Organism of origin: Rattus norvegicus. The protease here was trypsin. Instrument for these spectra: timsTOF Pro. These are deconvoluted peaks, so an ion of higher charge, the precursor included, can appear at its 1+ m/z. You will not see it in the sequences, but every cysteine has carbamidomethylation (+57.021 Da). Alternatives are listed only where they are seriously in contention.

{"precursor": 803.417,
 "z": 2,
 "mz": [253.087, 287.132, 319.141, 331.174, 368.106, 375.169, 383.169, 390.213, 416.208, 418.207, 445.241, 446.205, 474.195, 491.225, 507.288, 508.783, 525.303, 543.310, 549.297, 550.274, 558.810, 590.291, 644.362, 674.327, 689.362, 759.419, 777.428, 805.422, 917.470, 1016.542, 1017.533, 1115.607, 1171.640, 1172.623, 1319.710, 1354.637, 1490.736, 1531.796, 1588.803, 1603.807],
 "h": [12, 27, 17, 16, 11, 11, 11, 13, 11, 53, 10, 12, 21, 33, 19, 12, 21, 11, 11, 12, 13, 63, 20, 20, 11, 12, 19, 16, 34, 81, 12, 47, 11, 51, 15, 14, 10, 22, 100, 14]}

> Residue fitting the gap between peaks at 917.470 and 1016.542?
gap=99.072; residue=valine (V); residue mass=99.068

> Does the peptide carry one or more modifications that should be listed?
None to report.

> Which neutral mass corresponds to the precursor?
In daltons, 1604.819, from (m/z − 1.00728) × 2.

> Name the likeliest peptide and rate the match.
KDVSLTCLVVGFNPG
Reliability: 99%
Lower-ranked matches: none found

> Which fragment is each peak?
b9 (1016.54) | y6 (590.29) | int(VGFN) (418.21) | b11 (1172.62) | b10 (1115.61) | b8 (917.47) | y5 (491.23) | y3 (287.13) | b5-H2O (525.30) | y5-NH3 (474.20) | b6 (644.36) | int(GFN) (319.14) | b12 (1319.71) | b9²⁺ (508.78) | b10-H2O²⁺ (549.30) | int(LTC) (375.17) | y7 (689.36) | b5 (543.31)

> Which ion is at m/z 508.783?
The ion at m/z 508.783 is b9²⁺, corresponding to the first 9 residues (KDVSLTCLV), charge 2+.